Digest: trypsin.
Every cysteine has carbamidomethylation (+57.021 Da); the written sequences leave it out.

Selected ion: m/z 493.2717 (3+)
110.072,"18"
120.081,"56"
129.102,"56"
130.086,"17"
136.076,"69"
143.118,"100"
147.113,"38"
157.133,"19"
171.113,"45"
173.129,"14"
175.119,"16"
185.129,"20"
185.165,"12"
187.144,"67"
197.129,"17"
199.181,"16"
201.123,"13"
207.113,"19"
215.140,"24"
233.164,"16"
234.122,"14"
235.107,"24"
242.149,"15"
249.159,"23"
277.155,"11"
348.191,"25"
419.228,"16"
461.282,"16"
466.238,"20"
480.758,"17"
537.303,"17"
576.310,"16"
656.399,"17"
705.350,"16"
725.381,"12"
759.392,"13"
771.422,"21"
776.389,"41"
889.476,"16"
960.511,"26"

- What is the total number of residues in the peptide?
  It has 14 residues.

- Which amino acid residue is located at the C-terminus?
  Lysine (K)

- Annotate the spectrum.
  129.102 -> y1-H2O | 130.086 -> y1-NH3 | 136.076 -> immonium Y | 143.118 -> a2 | 147.113 -> y1 | 157.133 -> LA-CO internal | 171.113 -> b2 | 185.129 -> LA internal | 207.113 -> AY-CO internal | 235.107 -> AY internal | 242.149 -> b3 | 249.159 -> YI-CO internal | 277.155 -> YI internal | 348.191 -> LAY internal | 419.228 -> AYIA internal | 461.282 -> y4 | 480.758 -> y9 2+ | 537.303 -> y10 2+ | 576.310 -> y5 | 705.350 -> y6 | 776.389 -> y7 | 889.476 -> y8 | 960.511 -> y9

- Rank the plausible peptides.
  GLAYIAIAEDGTRK
Estimated confidence: almost certain, 99%

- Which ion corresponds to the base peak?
  m/z 143.118: a2, the first 2 residues (GL), charge 1+, minus CO.

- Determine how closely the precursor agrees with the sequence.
  The calculated m/z is 493.2718, so the error is -0.3 ppm.

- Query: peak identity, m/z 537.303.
  m/z 537.303: y10 2+, the last 10 residues (IAIAEDGTRK), charge 2+.

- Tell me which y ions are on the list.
  y1, y4, y5, y6, y7, y8, y9 and y10.